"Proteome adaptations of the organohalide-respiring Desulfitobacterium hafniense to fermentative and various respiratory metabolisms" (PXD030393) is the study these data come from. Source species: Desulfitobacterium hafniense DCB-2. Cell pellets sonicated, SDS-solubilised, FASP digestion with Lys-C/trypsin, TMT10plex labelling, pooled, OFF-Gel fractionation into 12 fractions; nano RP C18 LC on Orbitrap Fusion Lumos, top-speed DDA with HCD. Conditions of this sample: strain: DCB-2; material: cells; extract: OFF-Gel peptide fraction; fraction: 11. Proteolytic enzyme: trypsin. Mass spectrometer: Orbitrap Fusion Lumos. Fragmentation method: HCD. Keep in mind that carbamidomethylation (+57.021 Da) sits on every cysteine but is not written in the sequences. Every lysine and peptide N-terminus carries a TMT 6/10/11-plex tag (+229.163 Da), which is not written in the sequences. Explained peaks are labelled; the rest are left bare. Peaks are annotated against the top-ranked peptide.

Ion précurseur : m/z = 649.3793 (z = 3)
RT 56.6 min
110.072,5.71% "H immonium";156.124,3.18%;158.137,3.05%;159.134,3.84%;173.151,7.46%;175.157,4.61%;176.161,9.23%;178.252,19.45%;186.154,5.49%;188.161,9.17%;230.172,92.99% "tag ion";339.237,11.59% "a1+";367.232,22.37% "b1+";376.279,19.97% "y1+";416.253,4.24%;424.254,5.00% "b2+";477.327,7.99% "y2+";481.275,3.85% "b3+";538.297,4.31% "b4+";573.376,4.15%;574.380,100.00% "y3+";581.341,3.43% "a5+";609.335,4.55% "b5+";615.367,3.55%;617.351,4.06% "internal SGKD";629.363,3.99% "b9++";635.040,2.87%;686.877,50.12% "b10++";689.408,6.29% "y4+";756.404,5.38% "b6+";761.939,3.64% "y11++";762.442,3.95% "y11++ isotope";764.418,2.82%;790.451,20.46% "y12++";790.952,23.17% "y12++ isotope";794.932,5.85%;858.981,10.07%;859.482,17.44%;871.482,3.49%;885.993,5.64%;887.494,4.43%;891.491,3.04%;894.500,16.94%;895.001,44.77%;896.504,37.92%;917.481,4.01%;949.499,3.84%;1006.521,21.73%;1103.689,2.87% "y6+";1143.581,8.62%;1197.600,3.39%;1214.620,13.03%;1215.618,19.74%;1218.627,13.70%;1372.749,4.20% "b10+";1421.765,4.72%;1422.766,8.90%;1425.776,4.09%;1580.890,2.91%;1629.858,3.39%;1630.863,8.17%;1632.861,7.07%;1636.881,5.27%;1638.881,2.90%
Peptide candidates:
1. HGGGAFSGKDPTK, 0.99
Chemical formula: C78[13C]12H143N20[15N]3O24 | Calculated mass: 1945.0990 Da | Mass error: +8.8 ppm | Share of listed intensity explained: 53% | Backbone bonds with an ion: 11 of 12 | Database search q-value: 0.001 | From protein: S-adenosylmethionine synthase (metK, B8FSB9) | Location: 269-281 | Residues whose order the peaks leave open: G8-K9